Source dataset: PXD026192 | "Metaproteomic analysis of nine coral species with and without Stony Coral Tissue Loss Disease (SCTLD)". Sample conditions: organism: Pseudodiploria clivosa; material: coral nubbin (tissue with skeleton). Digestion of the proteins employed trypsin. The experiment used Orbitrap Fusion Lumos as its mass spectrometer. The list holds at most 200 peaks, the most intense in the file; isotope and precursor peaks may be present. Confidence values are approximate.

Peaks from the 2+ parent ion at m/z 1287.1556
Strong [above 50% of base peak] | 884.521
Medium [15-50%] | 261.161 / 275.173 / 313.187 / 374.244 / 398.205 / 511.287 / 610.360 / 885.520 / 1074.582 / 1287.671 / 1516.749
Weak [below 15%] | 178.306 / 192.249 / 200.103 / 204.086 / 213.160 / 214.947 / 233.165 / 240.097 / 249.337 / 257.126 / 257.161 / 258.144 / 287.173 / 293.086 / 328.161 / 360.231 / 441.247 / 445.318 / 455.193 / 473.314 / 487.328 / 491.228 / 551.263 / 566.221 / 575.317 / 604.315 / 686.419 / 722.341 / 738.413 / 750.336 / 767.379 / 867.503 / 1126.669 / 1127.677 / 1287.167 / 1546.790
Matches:
1. IAQQYYLM[Oxidation]YQEEIPTAQLVQK (prob. 99%)
Modifications: oxidation on M8 | Error: +3.2 ppm | Intensity explained: 57% | Bonds covered: 11 of 20 | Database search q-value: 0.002 | Measured neutral mass: 2572.297 Da | Order not fixed by the main ion series: I1-Q3, L7-M8, Y9-E11, E12-I13, P14-T15, A16-Q17, Q20-K21
Fragment ions: 257.161 is y2-H2O, 258.144 is y2-NH3, 275.173 is y2, 313.187 is b3, 328.161 is int. AQQ, 374.244 is y3, 398.205 is int. PTAQ, 441.247 is b4, 455.193 is int. QYY, 487.328 is y4, 491.228 is int. AQQY, 511.287 is int. PTAQL, 604.315 is b5, 610.360 is int. PTAQLV, 686.419 is y6, 750.336 is b6-NH3, 767.379 is b6, 867.503 is y8-NH3, 884.521 is y8, 885.520 is y8 13C, 1126.669 is y10, 1127.677 is y10 13C, 1546.790 is y13